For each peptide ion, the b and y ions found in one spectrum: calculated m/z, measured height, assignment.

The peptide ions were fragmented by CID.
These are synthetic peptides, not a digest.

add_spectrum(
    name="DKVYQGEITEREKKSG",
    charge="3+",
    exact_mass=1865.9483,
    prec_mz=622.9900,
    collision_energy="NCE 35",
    data=[
    (1448.702, 1, "b12"),
    (1361.702, 1, "y12"),
    (1319.659, 1, "b11"),
    (1233.643, 14, "y11"),
    (1176.622, 2, "y10"),
    (1163.558, 5, "b10"),
    (1047.579, 11, "y9"),
    (1034.515, 3, "b9"),
    (934.495, 26, "y8"),
    (933.468, 7, "b8"),
    (896.465, 6, "b15^2"),
    (876.468, 2, "y15^2"),
    (852.949, 69, "b14^2"),
    (833.448, 14, "y7"),
    (820.384, 21, "b7"),
    (812.420, 871, "y14^2"),
    (788.902, 114, "b13^2"),
    (762.886, 999, "y13^2"),
    (724.854, 69, "b12^2"),
    (704.405, 21, "y6"),
    (691.341, 10, "b6"),
    (681.355, 192, "y12^2"),
    (660.333, 10, "b11^2"),
    (634.320, 9, "b5"),
    (617.325, 45, "y11^2"),
    (588.815, 42, "y10^2"),
    (582.283, 31, "b10^2"),
    (548.304, 22, "y5"),
    (524.293, 57, "y9^2"),
    (517.761, 21, "b9^2"),
    (506.261, 35, "b4"),
    (467.751, 16, "y8^2"),
    (467.237, 16, "b8^2"),
    (419.261, 39, "y4"),
    (417.227, 5, "y7^2"),
    (410.695, 4, "b7^2"),
    (352.706, 15, "y6^2"),
    (346.174, 3, "b6^2"),
    (343.198, 95, "b3"),
    (291.166, 38, "y3"),
    (244.129, 61, "b2"),
    (210.134, 8, "y4^2")
]
)

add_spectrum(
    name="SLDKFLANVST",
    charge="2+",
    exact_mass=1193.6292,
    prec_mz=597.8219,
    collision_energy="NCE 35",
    data=[
    (1075.578, 128, "b10"),
    (994.520, 123, "y9"),
    (988.546, 999, "b9"),
    (889.478, 349, "b8"),
    (879.493, 34, "y8"),
    (775.435, 552, "b7"),
    (751.398, 45, "y7"),
    (704.398, 715, "b6"),
    (604.330, 6, "y6"),
    (591.314, 67, "b5"),
    (538.293, 938, "b10^2"),
    (497.764, 12, "y9^2"),
    (494.777, 375, "b9^2"),
    (491.246, 422, "y5"),
    (445.243, 51, "b8^2"),
    (444.245, 110, "b4"),
    (440.250, 1, "y8^2"),
    (420.209, 245, "y4"),
    (352.703, 4, "b6^2"),
    (316.150, 27, "b3"),
    (306.166, 80, "y3"),
    (207.098, 224, "y2"),
    (201.123, 26, "b2")
]
)

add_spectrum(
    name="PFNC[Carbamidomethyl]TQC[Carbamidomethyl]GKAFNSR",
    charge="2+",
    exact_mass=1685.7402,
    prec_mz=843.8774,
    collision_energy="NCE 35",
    data=[
    (1589.695, 22, "y13"),
    (1512.636, 43, "b13"),
    (1442.626, 105, "y12"),
    (1425.604, 135, "b12"),
    (1328.583, 220, "y11"),
    (1311.561, 217, "b11"),
    (1168.553, 397, "y10"),
    (1164.492, 249, "b10"),
    (1093.455, 400, "b9"),
    (1067.505, 341, "y9"),
    (965.360, 28, "b8"),
    (939.447, 697, "y8"),
    (908.339, 69, "b7"),
    (795.351, 435, "y13^2"),
    (779.416, 999, "y7"),
    (748.308, 142, "b6"),
    (722.394, 967, "y6"),
    (721.817, 967, "y12^2"),
    (713.306, 286, "b12^2"),
    (664.795, 157, "y11^2"),
    (656.284, 58, "b11^2"),
    (620.250, 50, "b5"),
    (594.299, 918, "y5"),
    (547.231, 7, "b9^2"),
    (534.256, 19, "y9^2"),
    (523.262, 490, "y4"),
    (519.202, 110, "b4"),
    (470.227, 44, "y8^2"),
    (390.212, 14, "y7^2"),
    (376.194, 259, "y3"),
    (359.171, 244, "b3"),
    (262.151, 65, "y2"),
    (245.128, 23, "b2")
]
)

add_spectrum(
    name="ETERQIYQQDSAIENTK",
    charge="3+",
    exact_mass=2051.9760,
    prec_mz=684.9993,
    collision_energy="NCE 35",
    data=[
    (1691.787, 1, "b14"),
    (1449.661, 3, "b12"),
    (1409.691, 1, "y12"),
    (1378.623, 2, "b11"),
    (1296.607, 66, "y11"),
    (1291.591, 10, "b10"),
    (1176.564, 37, "b9"),
    (1133.543, 209, "y10"),
    (1048.506, 194, "b8"),
    (1005.485, 635, "y9"),
    (962.474, 21, "y16^2"),
    (953.943, 102, "b16^2"),
    (920.447, 439, "b7"),
    (911.950, 158, "y15^2"),
    (903.419, 349, "b15^2"),
    (877.426, 999, "y8"),
    (847.429, 99, "y14^2"),
    (846.397, 309, "b14^2"),
    (781.876, 517, "b13^2"),
    (769.378, 31, "y13^2"),
    (762.399, 959, "y7"),
    (757.384, 618, "b6"),
    (725.334, 462, "b12^2"),
    (705.349, 45, "y12^2"),
    (689.815, 35, "b11^2"),
    (675.367, 738, "y6"),
    (648.807, 809, "y11^2"),
    (646.299, 709, "b10^2"),
    (644.300, 160, "b5"),
    (604.330, 940, "y5"),
    (588.786, 626, "b9^2"),
    (567.275, 341, "y10^2"),
    (524.757, 376, "b8^2"),
    (516.241, 197, "b4"),
    (503.246, 145, "y9^2"),
    (491.246, 716, "y4"),
    (460.727, 155, "b7^2"),
    (439.217, 28, "y8^2"),
    (381.703, 16, "y7^2"),
    (379.196, 39, "b6^2"),
    (362.203, 201, "y3"),
    (360.140, 8, "b3"),
    (338.187, 14, "y6^2"),
    (248.160, 40, "y2"),
    (231.098, 13, "b2")
]
)

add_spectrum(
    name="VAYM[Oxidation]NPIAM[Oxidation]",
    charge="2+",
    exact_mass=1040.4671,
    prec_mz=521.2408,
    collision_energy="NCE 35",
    data=[
    (942.406, 3, "y8"),
    (876.428, 999, "b8"),
    (871.369, 164, "y7"),
    (805.391, 302, "b7"),
    (708.305, 32, "y6"),
    (692.307, 44, "b6"),
    (595.254, 207, "b5"),
    (561.270, 73, "y5"),
    (481.212, 155, "b4"),
    (447.227, 369, "y4"),
    (350.174, 33, "y3"),
    (334.176, 8, "b3"),
    (237.090, 249, "y2"),
    (171.113, 34, "b2"),
    (166.053, 416, "y1")
]
)

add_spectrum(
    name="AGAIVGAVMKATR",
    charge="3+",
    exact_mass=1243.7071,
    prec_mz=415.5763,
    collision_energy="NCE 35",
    data=[
    (932.535, 1, "y9"),
    (833.466, 1, "y8"),
    (776.445, 1, "y7"),
    (770.423, 1, "b9"),
    (705.408, 5, "y6"),
    (639.382, 1, "b8"),
    (606.339, 25, "y5"),
    (587.342, 100, "y12^2"),
    (558.832, 183, "y11^2"),
    (540.314, 3, "b7"),
    (523.313, 233, "y10^2"),
    (485.281, 2, "b11^2"),
    (475.299, 32, "y4"),
    (469.277, 5, "b6"),
    (466.771, 999, "y9^2"),
    (449.763, 2, "b10^2"),
    (417.237, 5, "y8^2"),
    (388.726, 12, "y7^2"),
    (353.207, 19, "y6^2"),
    (347.204, 24, "y3"),
    (313.187, 108, "b4"),
    (303.673, 10, "y5^2"),
    (276.167, 4, "y2"),
    (238.153, 3, "y4^2"),
    (200.103, 60, "b3"),
    (175.119, 7, "y1"),
    (174.106, 1, "y3^2"),
    (138.587, 1, "y2^2"),
    (129.066, 18, "b2")
]
)

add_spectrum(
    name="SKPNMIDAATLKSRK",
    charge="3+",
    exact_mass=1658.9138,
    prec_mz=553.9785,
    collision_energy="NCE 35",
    data=[
    (1142.587, 37, "b11"),
    (1102.658, 23, "y10"),
    (1029.503, 47, "b10"),
    (989.574, 33, "y9"),
    (928.456, 51, "b9"),
    (874.547, 222, "y8"),
    (857.419, 43, "b8"),
    (803.510, 35, "y7"),
    (786.381, 519, "b7"),
    (757.411, 590, "b14^2"),
    (722.901, 458, "y13^2"),
    (679.361, 44, "b13^2"),
    (674.374, 126, "y12^2"),
    (671.354, 88, "b6"),
    (631.425, 236, "y5"),
    (617.353, 114, "y11^2"),
    (558.270, 4, "b5"),
    (551.833, 3, "y10^2"),
    (518.341, 569, "y4"),
    (515.255, 251, "b10^2"),
    (495.291, 227, "y9^2"),
    (437.777, 663, "y8^2"),
    (427.230, 118, "b4"),
    (402.259, 41, "y7^2"),
    (390.246, 999, "y3"),
    (366.740, 150, "y6^2"),
    (336.181, 38, "b6^2"),
    (316.216, 69, "y5^2"),
    (313.187, 110, "b3"),
    (303.214, 43, "y2"),
    (216.134, 21, "b2"),
    (214.119, 26, "b4^2"),
    (157.097, 6, "b3^2")
]
)